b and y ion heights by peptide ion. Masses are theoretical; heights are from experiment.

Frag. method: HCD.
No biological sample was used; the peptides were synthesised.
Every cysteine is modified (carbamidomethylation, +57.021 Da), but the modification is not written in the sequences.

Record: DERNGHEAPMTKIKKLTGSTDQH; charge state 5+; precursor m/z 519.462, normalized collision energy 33
156.077; 100 <y1>,
245.077; 3 <b2>,
250.609; 4 <y4++>,
258.114; 1 <b4++>,
284.135; 15 <y2>,
286.625; 1 <b5++>,
294.125; 3 <y5++>,
303.798; 1 <b8+++>,
355.154; 36 <b6++>,
373.159; 2 <y7++>,
399.162; 11 <y3>,
401.178; 2 <b3>,
409.895; 3 <y11+++>,
419.676; 49 <b7++>,
452.593; 3 <y12+++>,
455.194; 78 <b8++>,
486.275; 3 <y13+++>,
493.749; 5 <y9++>,
493.905; 2 <b13+++>,
500.210; 11 <y4>,
503.720; 22 <b9++>,
536.603; 1 <b14+++>,
557.796; 8 <y10++>,
562.307; 11 <y15+++>,
569.241; 9 <b10++>,
572.242; 8 <b5>,
579.302; 5 <b15+++>,
585.986; 4 <y16+++>,
587.242; 7 <y5>,
614.338; 8 <y11++>,
616.996; 3 <b16+++>,
619.765; 3 <b11++>,
629.000; 1 <y17+++>,
644.263; 14 <y6>,
650.679; 1 <b17+++>,
678.386; 3 <y12++>,
683.812; 3 <b12++>,
698.697; 1 <b19+++>,
709.301; 5 <b6>,
728.910; 3 <y13++>,
732.379; 2 <b20+++>,
740.354; 1 <b13++>,
745.311; 6 <y7>,
770.722; 4 <b21+++>,
838.344; 4 <b7>,
842.956; 1 <y15++>,
858.395; 3 <y8>,
909.381; 8 <b8>,
986.490; 2 <y9>

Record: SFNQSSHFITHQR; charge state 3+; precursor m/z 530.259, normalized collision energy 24
175.119; 1 <y1>,
220.622; 1 <y3++>,
235.108; 14 <b2>,
271.146; 1 <y4++>,
303.178; 1 <y2>,
327.688; 1 <y5++>,
349.151; 1 <b3>,
394.670; 1 <b7++>,
401.222; 1 <y6++>,
440.236; 2 <y3>,
468.204; 1 <b8++>,
469.751; 2 <y7++>,
477.209; 1 <b4>,
513.267; 4 <y8++>,
524.746; 1 <b9++>,
541.284; 6 <y4>,
556.783; 16 <y9++>,
564.241; 1 <b5>,
575.270; 1 <b10++>,
620.813; 12 <y10++>,
654.368; 2 <y5>,
677.834; 100 <y11++>,
751.368; 2 <y12++>,
788.332; 1 <b7>,
801.437; 2 <y6>,
935.401; 1 <b8>,
938.495; 1 <y7>,
1025.528; 1 <y8>,
1048.485; 1 <b9>,
1112.560; 1 <y9>

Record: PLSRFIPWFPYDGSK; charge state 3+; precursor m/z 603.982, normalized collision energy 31
147.113; 3 <y1>,
211.144; 3 <b2>,
227.642; 1 <b4++>,
234.145; 1 <y2>,
291.166; 13 <y3>,
301.176; 7 <b5++>,
333.658; 35 <y6++>,
357.719; 14 <b6++>,
406.193; 9 <y4>,
406.245; 44 <b7++>,
407.193; 8 <y7++>,
454.277; 2 <b4>,
499.285; 10 <b8++>,
548.759; 7 <y9++>,
569.257; 12 <y5>,
572.819; 6 <b9++>,
601.346; 10 <b5>,
666.309; 100 <y6>,
714.430; 42 <b6>,
800.401; 8 <y13++>,
811.482; 1 <b7>,
813.378; 28 <y7>,
856.943; 5 <y14++>,
997.562; 34 <b8>,
999.457; 5 <y8>,
1096.510; 7 <y9>,
1144.630; 10 <b9>

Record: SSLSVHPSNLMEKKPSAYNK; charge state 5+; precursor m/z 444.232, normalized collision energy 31
131.081; 7 <y2++>,
147.113; 61 <y1>,
175.071; 41 <b2>,
261.156; 25 <y2>,
306.161; 31 <b6++>,
340.174; 14 <y6++>,
399.210; 7 <y10+++>,
404.222; 16 <y7++>,
424.219; 11 <y3>,
468.269; 26 <y8++>,
495.256; 8 <y4>,
511.767; 21 <b10++>,
532.790; 13 <y9++>,
536.280; 41 <y14+++>,
581.966; 46 <y15+++>,
582.288; 66 <y5>,
598.311; 31 <y10++>,
644.000; 57 <y17+++>,
679.341; 100 <y6>,
755.390; 21 <y13++>,
795.400; 17 <b8>,
803.917; 84 <y14++>,
807.436; 20 <y7>,
935.531; 7 <y8>

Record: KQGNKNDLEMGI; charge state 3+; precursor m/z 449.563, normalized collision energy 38
132.102; 100 <y1>,
189.123; 63 <y2>,
257.161; 10 <b2>,
314.182; 5 <b3>,
320.164; 4 <y3>,
335.685; 4 <b6++>,
393.199; 23 <b7++>,
428.225; 11 <b4>,
449.741; 4 <b8++>,
514.262; 12 <b9++>,
556.320; 7 <b5>,
562.291; 3 <y5>,
670.363; 5 <b6>,
785.390; 11 <b7>,
1027.517; 3 <b9>

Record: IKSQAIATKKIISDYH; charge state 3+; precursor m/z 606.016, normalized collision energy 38
156.077; 100 <y1>,
242.186; 12 <b2>,
319.140; 45 <y2>,
329.218; 3 <b3>,
434.167; 5 <y3>,
438.235; 2 <y7++>,
502.282; 1 <y8++>,
521.199; 18 <y4>,
528.314; 5 <b5>,
535.340; 4 <b10++>,
552.806; 1 <y9++>,
588.325; 3 <y10++>,
591.882; 1 <b11++>,
634.283; 18 <y5>,
641.398; 1 <b6>,
644.867; 3 <y11++>,
680.385; 5 <y12++>,
712.435; 1 <b7>,
744.414; 2 <y13++>,
747.367; 13 <y6>,
787.930; 10 <y14++>,
851.978; 2 <y15++>,
875.462; 10 <y7>,
941.578; 4 <b9>,
1003.557; 5 <y8>,
1069.673; 1 <b10>,
1104.605; 4 <y9>,
1175.642; 8 <y10>,
1288.726; 3 <y11>,
1359.763; 2 <y12>

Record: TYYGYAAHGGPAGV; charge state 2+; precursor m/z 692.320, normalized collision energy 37
118.086; 12 <y1>,
175.108; 22 <y2>,
246.145; 2 <y3>,
265.118; 100 <b2>,
343.198; 26 <y4>,
400.219; 18 <y5>,
457.241; 13 <y6>,
485.203; 4 <b4>,
594.299; 79 <y7>,
665.337; 25 <y8>,
736.374; 31 <y9>,
899.437; 16 <y10>,
927.400; 3 <b8>,
956.458; 44 <y11>,
1041.443; 8 <b10>,
1119.522; 35 <y12>

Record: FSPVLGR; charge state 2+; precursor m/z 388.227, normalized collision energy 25
175.119; 1 <y1>,
222.650; 1 <y4++>,
232.140; 3 <y2>,
235.108; 13 <b2>,
271.176; 100 <y5++>,
314.692; 4 <y6++>,
332.160; 1 <b3>,
345.224; 23 <y3>,
431.229; 1 <b4>,
444.293; 12 <y4>,
541.346; 58 <y5>,
544.313; 1 <b5>,
628.378; 6 <y6>

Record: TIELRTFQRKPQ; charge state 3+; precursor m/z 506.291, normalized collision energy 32
147.076; 5 <y1>,
215.139; 6 <b2>,
244.129; 7 <y2>,
372.224; 1 <y3>,
530.804; 3 <y8++>,
587.346; 21 <y9++>,
637.372; 3 <b10++>,
651.867; 100 <y10++>,
708.410; 19 <y11++>,
904.500; 1 <y7>

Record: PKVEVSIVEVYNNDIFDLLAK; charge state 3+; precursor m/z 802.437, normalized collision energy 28
147.113; 26 <y1>,
218.150; 48 <y2>,
226.155; 14 <b2>,
325.223; 9 <b3>,
331.234; 24 <y3>,
377.229; 9 <b7++>,
426.763; 12 <b8++>,
444.318; 25 <y4>,
454.266; 9 <b4>,
491.284; 74 <b9++>,
540.819; 21 <b10++>,
553.334; 33 <b5>,
559.345; 33 <y5>,
622.350; 11 <b11++>,
640.366; 13 <b6>,
663.340; 24 <y11++>,
679.372; 18 <b12++>,
706.413; 80 <y6>,
736.393; 15 <b13++>,
753.451; 55 <b7>,
793.907; 48 <b14++>,
819.497; 40 <y7>,
852.519; 42 <b8>,
934.524; 42 <y8>,
981.562; 100 <b9>,
1048.567; 50 <y9>,
1080.630; 65 <b10>,
1162.610; 78 <y10>,
1243.693; 14 <b11>,
1325.674; 52 <y11>,
1424.742; 11 <y12>

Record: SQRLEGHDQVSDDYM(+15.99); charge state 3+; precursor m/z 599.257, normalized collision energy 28
166.053; 62 <y1>,
216.098; 2 <b2>,
329.117; 9 <y2>,
372.199; 1 <b3>,
404.707; 2 <b7++>,
462.220; 8 <b8++>,
485.283; 1 <b4>,
526.249; 27 <b9++>,
575.784; 25 <b10++>,
614.326; 7 <b5>,
619.300; 7 <b11++>,
671.347; 3 <b6>,
676.813; 15 <b12++>,
734.327; 100 <b13++>,
808.406; 5 <b7>,
815.858; 19 <b14++>,
923.433; 6 <b8>,
1051.492; 2 <b9>,
1150.560; 1 <b10>,
1467.646; 1 <b13>

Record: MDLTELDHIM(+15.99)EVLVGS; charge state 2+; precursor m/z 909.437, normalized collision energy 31
106.050; 4 <y1>,
163.071; 10 <y2>,
247.075; 36 <b2>,
262.140; 15 <y3>,
360.159; 27 <b3>,
375.224; 5 <y4>,
461.206; 13 <b4>,
590.249; 5 <b5>,
608.273; 34 <b10++>,
672.794; 96 <b11++>,
703.333; 6 <b6>,
722.328; 24 <b12++>,
818.360; 4 <b7>,
955.419; 36 <b8>,
1068.503; 44 <b9>,
1215.538; 29 <b10>,
1344.581; 88 <b11>,
1443.649; 100 <b12>,
1556.734; 54 <b13>

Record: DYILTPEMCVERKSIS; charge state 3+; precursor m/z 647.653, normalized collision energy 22
106.050; 7 <y1>,
219.134; 4 <y2>,
279.098; 37 <b2>,
392.182; 27 <b3>,
505.266; 6 <b4>,
555.276; 6 <y9++>,
606.313; 5 <b5>,
668.323; 53 <y11++>,
718.847; 62 <y12++>,
775.389; 100 <y13++>,
831.931; 49 <y14++>

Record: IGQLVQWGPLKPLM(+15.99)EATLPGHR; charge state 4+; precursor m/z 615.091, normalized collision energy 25
171.113; 10 <b2>,
175.119; 4 <y1>,
233.630; 28 <y4++>,
290.172; 6 <y5++>,
299.171; 38 <b3>,
340.696; 2 <y6++>,
369.199; 4 <y3>,
376.214; 3 <y7++>,
412.255; 13 <b4>,
466.252; 100 <y4>,
511.324; 13 <b5>,
514.253; 3 <y9++>,
525.961; 8 <y14+++>,
544.968; 8 <y15+++>,
579.336; 12 <y5>,
606.994; 5 <y16+++>,
619.322; 6 <y11++>,
639.382; 10 <b6>,
649.680; 17 <y17+++>,
680.384; 34 <y6>,
682.703; 16 <y18+++>,
683.369; 20 <y12++>,
720.398; 22 <y19+++>,
763.084; 11 <y20+++>,
782.091; 30 <y21+++>,
788.437; 27 <y14++>,
789.447; 14 <b14++>,
816.948; 32 <y15++>,
825.462; 8 <b7>,
853.969; 8 <b15++>,
880.464; 6 <y8>,
882.483; 8 <b8>,
889.487; 4 <b16++>,
909.988; 28 <y16++>,
940.011; 7 <b17++>,
974.017; 7 <y17++>